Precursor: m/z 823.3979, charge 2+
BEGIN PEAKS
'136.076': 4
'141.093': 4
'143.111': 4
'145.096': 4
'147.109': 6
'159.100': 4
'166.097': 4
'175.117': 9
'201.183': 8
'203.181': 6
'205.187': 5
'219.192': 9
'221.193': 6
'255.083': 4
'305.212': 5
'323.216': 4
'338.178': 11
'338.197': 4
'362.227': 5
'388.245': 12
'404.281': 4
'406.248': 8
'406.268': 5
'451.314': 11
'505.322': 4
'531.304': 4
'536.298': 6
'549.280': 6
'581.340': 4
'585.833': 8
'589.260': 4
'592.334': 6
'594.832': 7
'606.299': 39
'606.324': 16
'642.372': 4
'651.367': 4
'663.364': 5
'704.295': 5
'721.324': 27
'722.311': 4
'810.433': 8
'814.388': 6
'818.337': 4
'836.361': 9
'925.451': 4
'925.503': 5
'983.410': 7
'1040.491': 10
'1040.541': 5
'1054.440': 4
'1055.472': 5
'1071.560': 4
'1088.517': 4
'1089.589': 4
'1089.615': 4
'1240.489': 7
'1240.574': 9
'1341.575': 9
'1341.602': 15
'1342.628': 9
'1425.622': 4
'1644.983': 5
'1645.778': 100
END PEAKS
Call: (+304.21)-TWAFN(+0.98)DGPNYR
Confidence: 0.99
Chemical formula: C68[13C]7H104N19[15N]O22; Calculated mass: 1644.7839 Da; Precursor error: -1.6 ppm; Intensity explained: 52%; Bond coverage: 9 of 10; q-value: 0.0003; Precursor neutral mass: 1644.781 Da
Fragment assignments: 1645.78 (p) | 606.30 (y5) | 721.32 (y6) | 338.18 (y2) | 1040.49 (b6) | 836.36 (y7) | 175.12 (y1) | 810.43 (b4) | 983.41 (y8) | 592.33 (b2) | 814.39 (p-H2O++) | 549.28 (y4) | 305.21 (intact tag) | 704.30 (y6-NH3) | 406.27 (b1) | 663.36 (b3) | 136.08 (immonium Y) | 589.26 (y5-NH3) | 925.45 (b5) | 1054.44 (y9) | 818.34 (y7-H2O)

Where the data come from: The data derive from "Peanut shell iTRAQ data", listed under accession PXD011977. Taxonomy: Arachis hypogaea. The sample: run type: fraction series; material: shell; extract: high-pH reversed-phase peptide fraction; itraq channels: mixed treatment conditions. Protease: trypsin. Run on TripleTOF 5600.